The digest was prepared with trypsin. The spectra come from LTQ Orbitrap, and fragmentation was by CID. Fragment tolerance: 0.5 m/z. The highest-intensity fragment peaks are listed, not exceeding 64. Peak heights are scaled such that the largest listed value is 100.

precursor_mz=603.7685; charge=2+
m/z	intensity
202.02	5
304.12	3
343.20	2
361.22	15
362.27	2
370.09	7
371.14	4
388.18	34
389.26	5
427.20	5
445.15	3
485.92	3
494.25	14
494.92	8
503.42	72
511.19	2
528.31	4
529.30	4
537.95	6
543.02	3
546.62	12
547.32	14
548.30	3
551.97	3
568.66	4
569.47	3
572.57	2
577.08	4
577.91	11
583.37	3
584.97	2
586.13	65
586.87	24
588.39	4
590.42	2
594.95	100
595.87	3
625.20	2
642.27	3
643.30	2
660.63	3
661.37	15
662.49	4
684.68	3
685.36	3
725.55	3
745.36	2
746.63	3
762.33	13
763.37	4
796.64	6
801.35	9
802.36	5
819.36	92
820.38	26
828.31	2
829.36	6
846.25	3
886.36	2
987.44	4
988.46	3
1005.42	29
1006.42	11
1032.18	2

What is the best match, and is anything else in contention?
NSWGTNWGER
Probability correct: 99%

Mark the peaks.
304.12 y2, 361.22 y3, 547.32 y4, 661.37 y5, 762.33 y6, 819.36 y7, 1005.42 y8, 503.42 y8 2+, 546.62 y9 2+, 202.02 b2, 388.18 b3, 445.15 b4, 343.20 y3-H2O, 745.36 y6-NH3, 801.35 y7-H2O, 987.44 y8-H2O, 494.25 y8-H2O 2+, 370.09 b3-H2O, 427.20 b4-H2O, 528.31 b5-H2O, 642.27 b6-H2O, 828.31 b7-H2O, 829.36 b7-NH3, 886.36 b8-NH3, 594.95 precursor-H2O 2+, 362.27 y3 13C, 389.26 b3 13C, 548.30 y4 13C, 662.49 y5 13C, 763.37 y6 13C, 820.38 y7 13C, 1006.42 y8 13C

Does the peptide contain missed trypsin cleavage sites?
It has none.

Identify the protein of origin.
Uncharacterized protein (KIW84_042585, A0A9D4XBA4, Pisum sativum), residues 301 to 310; it is shared, with other genes numbering 1.